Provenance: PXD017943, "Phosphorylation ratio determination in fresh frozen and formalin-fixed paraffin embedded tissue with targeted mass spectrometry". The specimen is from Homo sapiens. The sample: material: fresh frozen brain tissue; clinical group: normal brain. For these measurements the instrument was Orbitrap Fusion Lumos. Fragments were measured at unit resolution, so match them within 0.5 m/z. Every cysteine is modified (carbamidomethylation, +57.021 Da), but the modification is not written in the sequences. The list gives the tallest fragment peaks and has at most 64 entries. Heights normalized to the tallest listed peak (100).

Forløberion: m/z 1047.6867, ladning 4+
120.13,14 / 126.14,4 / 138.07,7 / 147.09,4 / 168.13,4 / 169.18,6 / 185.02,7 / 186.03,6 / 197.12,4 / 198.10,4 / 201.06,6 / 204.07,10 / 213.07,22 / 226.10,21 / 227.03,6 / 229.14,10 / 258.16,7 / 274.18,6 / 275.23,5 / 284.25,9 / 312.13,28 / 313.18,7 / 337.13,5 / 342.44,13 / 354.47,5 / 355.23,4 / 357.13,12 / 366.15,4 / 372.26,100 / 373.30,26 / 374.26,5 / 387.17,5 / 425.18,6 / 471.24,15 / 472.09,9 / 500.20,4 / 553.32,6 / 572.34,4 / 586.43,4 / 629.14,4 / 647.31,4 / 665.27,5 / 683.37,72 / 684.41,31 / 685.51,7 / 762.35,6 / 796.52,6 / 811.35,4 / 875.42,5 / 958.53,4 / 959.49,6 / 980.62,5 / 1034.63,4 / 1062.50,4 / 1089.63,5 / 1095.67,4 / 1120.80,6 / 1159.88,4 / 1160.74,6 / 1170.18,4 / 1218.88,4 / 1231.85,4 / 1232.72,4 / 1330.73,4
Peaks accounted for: none
Likeliest peptide: not identified